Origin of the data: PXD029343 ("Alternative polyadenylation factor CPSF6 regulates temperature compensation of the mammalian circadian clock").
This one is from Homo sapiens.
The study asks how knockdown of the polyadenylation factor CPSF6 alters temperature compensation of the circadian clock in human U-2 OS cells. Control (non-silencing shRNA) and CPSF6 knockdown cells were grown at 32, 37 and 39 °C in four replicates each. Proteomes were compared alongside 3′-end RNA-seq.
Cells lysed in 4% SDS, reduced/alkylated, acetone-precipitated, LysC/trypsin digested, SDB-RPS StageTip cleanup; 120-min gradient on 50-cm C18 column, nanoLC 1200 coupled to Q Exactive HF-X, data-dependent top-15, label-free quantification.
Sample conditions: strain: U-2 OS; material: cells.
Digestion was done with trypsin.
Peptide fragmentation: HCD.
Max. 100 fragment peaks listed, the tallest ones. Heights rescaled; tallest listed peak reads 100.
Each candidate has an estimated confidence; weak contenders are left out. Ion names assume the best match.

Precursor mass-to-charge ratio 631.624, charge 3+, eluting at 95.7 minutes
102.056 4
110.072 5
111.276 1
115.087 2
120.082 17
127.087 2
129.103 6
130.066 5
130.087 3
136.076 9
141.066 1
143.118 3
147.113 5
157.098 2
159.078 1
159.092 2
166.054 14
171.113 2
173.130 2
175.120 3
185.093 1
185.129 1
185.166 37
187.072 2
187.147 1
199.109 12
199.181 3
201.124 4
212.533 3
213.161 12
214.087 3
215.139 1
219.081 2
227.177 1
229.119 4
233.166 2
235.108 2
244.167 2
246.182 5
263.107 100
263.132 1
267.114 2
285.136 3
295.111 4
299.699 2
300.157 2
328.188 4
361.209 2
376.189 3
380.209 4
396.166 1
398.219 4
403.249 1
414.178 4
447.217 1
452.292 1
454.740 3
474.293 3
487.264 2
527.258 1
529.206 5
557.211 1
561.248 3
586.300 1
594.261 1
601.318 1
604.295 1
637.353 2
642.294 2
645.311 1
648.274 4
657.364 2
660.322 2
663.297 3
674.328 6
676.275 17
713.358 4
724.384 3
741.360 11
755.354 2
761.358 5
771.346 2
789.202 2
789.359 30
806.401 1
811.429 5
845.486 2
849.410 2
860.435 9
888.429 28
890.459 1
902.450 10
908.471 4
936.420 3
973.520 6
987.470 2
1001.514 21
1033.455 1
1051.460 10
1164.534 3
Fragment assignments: y(1) 147.113 | y(2) 246.182 | y(3) 361.209 | y(4) 474.293 | y(5) 637.353 | y(6) 724.384 | y(7) 811.429 | y(8) 908.471 | y(8)(2+) 454.740 | b(2) 187.072 | b(3) 300.157 | b(4) 447.217 | b(5) 594.261 | y(1)-H2O 129.103 | y(1)-NH3 130.087 | y(8)-H2O 890.459 | a(2) 159.078 | immonium E 102.056 | immonium F 120.082 | immonium Y 136.076
Candidate sequences:
#1 ADIFM[Oxidation]FDEPSSYLDVK, 90%
Mods: oxidation on M5 | Elemental formula: C86H125N17O29S | Monoisotopic mass: 1891.8550 Da | Bond coverage: 12 of 15 | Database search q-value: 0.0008 | Precursor neutral mass: 1891.850 Da